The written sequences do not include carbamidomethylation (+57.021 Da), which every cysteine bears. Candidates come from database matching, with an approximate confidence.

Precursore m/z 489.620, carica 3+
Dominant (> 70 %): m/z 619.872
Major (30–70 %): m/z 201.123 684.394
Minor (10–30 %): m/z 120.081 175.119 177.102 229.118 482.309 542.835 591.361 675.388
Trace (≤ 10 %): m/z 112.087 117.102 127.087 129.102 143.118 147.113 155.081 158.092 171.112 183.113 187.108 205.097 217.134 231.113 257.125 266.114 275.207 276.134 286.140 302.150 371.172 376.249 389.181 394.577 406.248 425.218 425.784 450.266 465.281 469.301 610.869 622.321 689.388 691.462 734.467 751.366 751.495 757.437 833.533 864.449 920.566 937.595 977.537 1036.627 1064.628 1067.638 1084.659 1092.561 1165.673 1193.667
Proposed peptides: {"VQ[+0.9840]GPFSVIRPPLR": "99%"}
Mods: deamidation on Q2
Calculated monoisotopic mass: 1465.8405 Da
Backbone bonds with an ion: 9 of 12
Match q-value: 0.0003
Measured neutral mass: 1465.838 Da
Order taken from the database: I8-R9, P10-L12
Assignments: 112.087 [Imm-R-NH3], 120.081 [Imm-F], 127.087 [int(GP-CO)], 155.081 [int(GP)], 158.092 [y1-NH3], 175.119 [y1], 187.108 [int(SV)], 201.123 [a2], 229.118 [b2], 286.140 [b3], 302.150 [int(GPF)], 376.249 [y6++], 389.181 [int(GPFS)], 394.577 [y10+++], 425.784 [y7++], 465.281 [y4-NH3], 469.301 [y8++], 482.309 [y4], 542.835 [y9++], 591.361 [y10++], 610.869 [y11-H2O++], 619.872 [y11++], 675.388 [y12-H2O++], 684.394 [y12++], 734.467 [y6-NH3], 751.495 [y6], 833.533 [y7-NH3], 920.566 [y8-NH3], 937.595 [y8], 1067.638 [y9-NH3], 1084.659 [y9]

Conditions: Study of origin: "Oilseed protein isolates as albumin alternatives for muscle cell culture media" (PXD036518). Sample conditions: organism: Brassica napus; material: rapeseed protein isolate; extract: alkaline extraction, acid precipitation, soluble at pH 7.2, ultrafiltration 3 kDa. Proteolytic enzyme: trypsin. Instrument and fragmentation method: Orbitrap Exploris 480, HCD.